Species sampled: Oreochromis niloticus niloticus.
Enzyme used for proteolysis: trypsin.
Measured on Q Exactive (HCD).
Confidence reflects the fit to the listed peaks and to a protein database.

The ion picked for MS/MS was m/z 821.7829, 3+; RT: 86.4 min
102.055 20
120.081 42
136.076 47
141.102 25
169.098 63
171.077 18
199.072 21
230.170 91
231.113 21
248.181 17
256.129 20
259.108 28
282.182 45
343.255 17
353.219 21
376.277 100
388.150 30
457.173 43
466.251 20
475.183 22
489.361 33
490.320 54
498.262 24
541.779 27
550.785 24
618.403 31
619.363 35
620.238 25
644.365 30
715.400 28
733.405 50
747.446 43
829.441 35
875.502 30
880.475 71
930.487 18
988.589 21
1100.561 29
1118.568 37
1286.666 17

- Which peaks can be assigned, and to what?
  y1	376.277
y2	490.320
y3	619.363
y4	733.405
y5	880.475
b1	343.255
b3	644.365
b4	715.400
b5	829.441
b6	930.487
b8	1118.568
b10	1286.666
b8-H2O	1100.561
internal PA-CO	141.102
internal PA	169.098
internal SPA	256.129
internal PAL	282.182
internal PALA	353.219
imm. E	102.055
imm. F	120.081
whole tag	230.170

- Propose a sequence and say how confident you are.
  1. (+229.16)-LWDANTTSPALAIFNENK(+229.16): 0.99

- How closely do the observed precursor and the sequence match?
  That is an error of +2.3 ppm, since the calculated m/z is 821.7810.

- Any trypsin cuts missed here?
  None present.

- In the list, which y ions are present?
  y1, y2, y3, y4 and y5.

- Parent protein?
  Striatin (STRN, A0A669AYY4), residues 616 to 633.